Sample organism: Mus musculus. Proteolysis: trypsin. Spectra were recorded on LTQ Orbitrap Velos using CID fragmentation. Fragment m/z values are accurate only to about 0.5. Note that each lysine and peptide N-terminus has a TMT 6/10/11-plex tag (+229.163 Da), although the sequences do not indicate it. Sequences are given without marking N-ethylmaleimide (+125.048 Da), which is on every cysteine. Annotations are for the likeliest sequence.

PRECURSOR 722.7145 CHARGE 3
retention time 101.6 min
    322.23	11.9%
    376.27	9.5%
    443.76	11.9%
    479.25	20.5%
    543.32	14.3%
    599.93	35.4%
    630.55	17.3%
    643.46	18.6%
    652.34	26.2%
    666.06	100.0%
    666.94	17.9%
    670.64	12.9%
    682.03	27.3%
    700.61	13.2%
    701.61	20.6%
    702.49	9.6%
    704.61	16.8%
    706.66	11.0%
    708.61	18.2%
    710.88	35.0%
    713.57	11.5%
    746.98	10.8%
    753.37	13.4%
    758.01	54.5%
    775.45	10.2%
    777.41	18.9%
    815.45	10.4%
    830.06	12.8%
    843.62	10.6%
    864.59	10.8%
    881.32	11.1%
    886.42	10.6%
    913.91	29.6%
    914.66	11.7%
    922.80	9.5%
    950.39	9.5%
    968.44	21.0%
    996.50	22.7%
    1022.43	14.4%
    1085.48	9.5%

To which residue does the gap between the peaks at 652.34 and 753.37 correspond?
The two peaks differ by 101.03; this matches threonine (T), residue mass 101.05.

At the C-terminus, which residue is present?
That is arginine (R).

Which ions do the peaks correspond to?
mz,ion
322.23,y2
599.93,b8²⁺
643.46,b9²⁺
652.34,y6
753.37,y7
758.01,b11²⁺
777.41,b12-H2O²⁺
815.45,b4
830.06,b13²⁺
881.32,y8
886.42,b5
968.44,y9
996.50,b16²⁺
1085.48,b7

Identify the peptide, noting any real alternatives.
CPFLAAQLSQTGSSVFR 99%

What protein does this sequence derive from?
5-aminolevulinate synthase, non-specific, mitochondrial (Alas1, Q8VC19), residues 110 to 126.

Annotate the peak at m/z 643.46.
m/z 643.46 is identified as b9²⁺, representing the first 9 residues (CPFLAAQLS), charge 2+.

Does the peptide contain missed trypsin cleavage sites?
None present.